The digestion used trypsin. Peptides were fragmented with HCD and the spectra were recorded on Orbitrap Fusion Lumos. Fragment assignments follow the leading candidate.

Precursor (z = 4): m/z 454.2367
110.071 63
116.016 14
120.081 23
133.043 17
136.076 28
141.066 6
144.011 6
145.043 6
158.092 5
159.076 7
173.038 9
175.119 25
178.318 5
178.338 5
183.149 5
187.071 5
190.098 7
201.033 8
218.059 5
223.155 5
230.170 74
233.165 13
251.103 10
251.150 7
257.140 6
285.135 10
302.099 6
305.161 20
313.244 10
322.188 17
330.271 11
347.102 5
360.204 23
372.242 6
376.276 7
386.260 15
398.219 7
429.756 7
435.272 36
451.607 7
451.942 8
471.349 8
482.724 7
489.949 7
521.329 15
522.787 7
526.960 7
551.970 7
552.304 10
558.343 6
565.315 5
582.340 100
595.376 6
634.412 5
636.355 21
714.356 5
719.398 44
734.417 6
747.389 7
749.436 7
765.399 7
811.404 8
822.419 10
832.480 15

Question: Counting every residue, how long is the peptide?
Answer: 12 residues in total.

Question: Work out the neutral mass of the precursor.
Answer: 1812.918 Da. Working: subtract the proton mass 1.00728 from the m/z, then multiply by 4.

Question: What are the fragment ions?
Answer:
110.071 Imm-H
120.081 Imm-F
133.043 a1
136.076 Imm-Y
158.092 y1-NH3
159.076 GE-CO internal
175.119 y1
187.071 GE internal
218.059 b2
223.155 LH-CO internal
230.170 intact tag
251.150 LH internal
257.140 HF-CO internal
285.135 HF internal
302.099 GED internal
305.161 y2-NH3
322.188 y2
347.102 b3
360.204 y5(2+)
398.219 LHF internal
435.272 y3
451.607 y8(3+)
451.942 y8(3+)+i
471.349 K(+229.16)L internal
482.724 b6-H2O(2+)
489.949 y9(3+)
521.329 YK(+229.16) internal
551.970 y11(3+)
552.304 y11(3+)+i
565.315 y4-NH3
582.340 y4
595.376 y7(2+)
634.412 YK(+229.16)L internal
636.355 DYK(+229.16) internal
719.398 y5
734.417 y9(2+)
749.436 DYK(+229.16)L internal
765.399 EDYK(+229.16) internal
811.404 b11-H2O(2+)
832.480 y6

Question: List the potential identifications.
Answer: C(+57.02)GEDYK(+229.16)LHFIFR (99%)